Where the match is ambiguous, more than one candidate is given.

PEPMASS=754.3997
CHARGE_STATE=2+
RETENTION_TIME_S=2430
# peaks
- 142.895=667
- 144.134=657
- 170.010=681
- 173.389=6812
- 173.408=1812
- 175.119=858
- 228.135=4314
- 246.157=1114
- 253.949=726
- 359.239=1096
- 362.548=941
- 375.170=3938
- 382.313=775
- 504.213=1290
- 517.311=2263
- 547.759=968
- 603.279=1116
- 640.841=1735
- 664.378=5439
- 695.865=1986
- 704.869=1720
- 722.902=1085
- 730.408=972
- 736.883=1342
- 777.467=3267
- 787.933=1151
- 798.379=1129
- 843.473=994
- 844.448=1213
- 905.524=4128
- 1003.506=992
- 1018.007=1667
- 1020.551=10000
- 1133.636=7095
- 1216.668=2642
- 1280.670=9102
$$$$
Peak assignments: 175.119 (y1+ +R); 246.157 (y2+ +A); 359.239 (y3+ +I); 517.311 (y5+ +SA); 664.378 (y6+ +F); 777.467 (y7+ +L); 905.524 (y8+ +Q); 1020.551 (y9+ +D); 1133.636 (y10+ +I); 1280.670 (y11+ +M(+15.99)); 640.841 (y11++); 704.869 (y12++ +Q); 228.135 (b2+ +VQ); 375.170 (b3+ +M(+15.99)); 603.279 (b5+ +ID); 1216.668 (y11-CH4SO+); 695.865 (y12-H2O++); 504.213 (internal-QM(+15.99)ID)
Assignment: VQM(+15.99)IDQLFSAIAR, near certain, 99%
Mods: oxidation on M3
Theoretical neutral mass: 1506.7864 Da
Mass error: -1.1 ppm
Matched intensity: 72%
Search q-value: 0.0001
Observed mass: 1506.785 Da
Stretches of unproven order: S9-A10

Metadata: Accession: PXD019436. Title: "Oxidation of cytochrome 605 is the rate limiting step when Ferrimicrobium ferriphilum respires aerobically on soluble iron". Sample species: Ferrimicrobium acidiphilum DSM 19497. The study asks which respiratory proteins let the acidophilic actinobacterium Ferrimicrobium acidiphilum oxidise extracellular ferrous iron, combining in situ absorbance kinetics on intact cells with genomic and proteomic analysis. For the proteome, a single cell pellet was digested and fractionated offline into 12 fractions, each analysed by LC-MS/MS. The sample: run type: fraction series; strain: DSM 19497; material: cells; fraction: basic reverse phase fraction 05. Protease: trypsin. MS/MS on Orbitrap Fusion, fragmentation by HCD.